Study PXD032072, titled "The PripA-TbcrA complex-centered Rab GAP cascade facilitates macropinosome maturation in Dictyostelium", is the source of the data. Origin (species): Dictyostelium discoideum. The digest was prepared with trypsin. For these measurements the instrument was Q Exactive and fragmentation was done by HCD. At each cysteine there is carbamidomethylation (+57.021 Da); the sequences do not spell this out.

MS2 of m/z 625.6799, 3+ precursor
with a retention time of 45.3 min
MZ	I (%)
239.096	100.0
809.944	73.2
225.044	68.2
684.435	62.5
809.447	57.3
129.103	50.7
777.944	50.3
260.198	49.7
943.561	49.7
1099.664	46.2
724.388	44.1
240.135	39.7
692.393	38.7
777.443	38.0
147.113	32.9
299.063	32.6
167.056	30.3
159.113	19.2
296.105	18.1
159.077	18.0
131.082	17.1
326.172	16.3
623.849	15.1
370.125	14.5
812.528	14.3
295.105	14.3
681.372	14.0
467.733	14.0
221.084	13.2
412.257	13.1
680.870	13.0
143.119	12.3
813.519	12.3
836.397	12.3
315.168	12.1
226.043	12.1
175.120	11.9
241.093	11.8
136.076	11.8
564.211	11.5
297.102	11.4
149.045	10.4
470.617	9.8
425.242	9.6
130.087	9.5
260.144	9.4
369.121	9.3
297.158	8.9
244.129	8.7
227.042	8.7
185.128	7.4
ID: ASVGISNM[+15.9949]GVMKPDLVIK
ID confidence: secure, 99%
Molecular formula: C81H143N21O25S2; Error: +9.2 ppm; Explained intensity: 61%; From protein: V-type proton ATPase proteolipid subunit (vatP, P54642); Taxon: Dictyostelium discoideum; Precursor neutral mass: 1874.018 Da; Order not shown by the fragments: A1-S2, G9-V10, P13-V16
Fragment assignments:
  129.103 y1-H2O
  130.087 y1-NH3
  131.082 a2
  147.113 y1
  159.077 b2
  240.135 b3-H2O
  244.129 internal-SVG
  260.198 y2
  297.158 b4-H2O
  315.168 b4
  326.172 internal-PDL
  425.242 internal-PDLV
  623.849 y11 2+
  680.870 y12 2+
  681.372 y12 2+ M+1
  684.435 y6
  692.393 y13-CH4SO 2+
  724.388 y13 2+
  777.443 y15-CH4SO 2+
  777.944 y15-CH4SO 2+ M+1
  809.447 y15 2+
  809.944 y15 2+ M+1
  812.528 y7
  943.561 y8
  1099.664 y10